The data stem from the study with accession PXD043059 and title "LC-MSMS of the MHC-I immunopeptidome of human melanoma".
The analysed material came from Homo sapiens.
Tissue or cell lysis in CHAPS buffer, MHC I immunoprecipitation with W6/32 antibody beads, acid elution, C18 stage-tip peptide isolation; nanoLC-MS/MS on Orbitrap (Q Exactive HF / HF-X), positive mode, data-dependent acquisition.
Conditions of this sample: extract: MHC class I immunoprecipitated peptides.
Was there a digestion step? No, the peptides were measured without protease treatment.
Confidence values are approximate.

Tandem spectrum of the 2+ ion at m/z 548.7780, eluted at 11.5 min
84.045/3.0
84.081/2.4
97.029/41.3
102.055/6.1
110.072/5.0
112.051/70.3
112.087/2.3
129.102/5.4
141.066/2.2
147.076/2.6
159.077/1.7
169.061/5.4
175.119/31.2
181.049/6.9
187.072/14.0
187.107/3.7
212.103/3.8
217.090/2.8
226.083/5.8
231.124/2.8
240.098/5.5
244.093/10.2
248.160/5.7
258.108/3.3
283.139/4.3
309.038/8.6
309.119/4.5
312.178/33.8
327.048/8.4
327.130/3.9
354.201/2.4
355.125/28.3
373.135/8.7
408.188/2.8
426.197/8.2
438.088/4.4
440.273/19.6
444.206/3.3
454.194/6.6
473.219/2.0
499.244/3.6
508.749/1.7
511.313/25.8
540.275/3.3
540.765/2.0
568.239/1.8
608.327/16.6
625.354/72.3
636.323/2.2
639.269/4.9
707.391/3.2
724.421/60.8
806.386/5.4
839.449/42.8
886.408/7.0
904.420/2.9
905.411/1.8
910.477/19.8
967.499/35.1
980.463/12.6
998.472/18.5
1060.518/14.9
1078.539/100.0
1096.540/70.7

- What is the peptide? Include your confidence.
  #1 EGADVNAKHR: 99%

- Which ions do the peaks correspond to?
  y5: 625.354
y6: 724.421
y7: 839.449
y9: 967.499
y2: 312.178
y1: 175.119
b4-H2O: 355.125
y4: 511.313
y8: 910.477
y3: 440.273
y5-NH3: 608.327
b2: 187.072
int(GAD): 244.093
b4: 373.135
b5-H2O: 454.194
a1: 102.055
b3-H2O: 240.098
b2-H2O: 169.061
immonium H: 110.072
b7-H2O: 639.269
b3: 258.108
y6-NH3: 707.391
immonium E-H2O: 84.045
b9-H2O: 904.420
y6-NH3 2+: 354.201
immonium K-NH3: 84.081
immonium R-NH3: 112.087
b9-NH3: 905.411
b6-H2O: 568.239
a2: 159.077

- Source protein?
  Mitochondrial disaggregase (CLPB, Q9H078), residues 156 to 165.

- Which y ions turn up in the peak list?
  y1, y2, y3, y4, y5, y6, y7, y8 and y9.

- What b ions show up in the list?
  b2, b3 and b4.

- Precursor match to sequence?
  By calculation the m/z is 548.7783, which means an error of -0.6 ppm.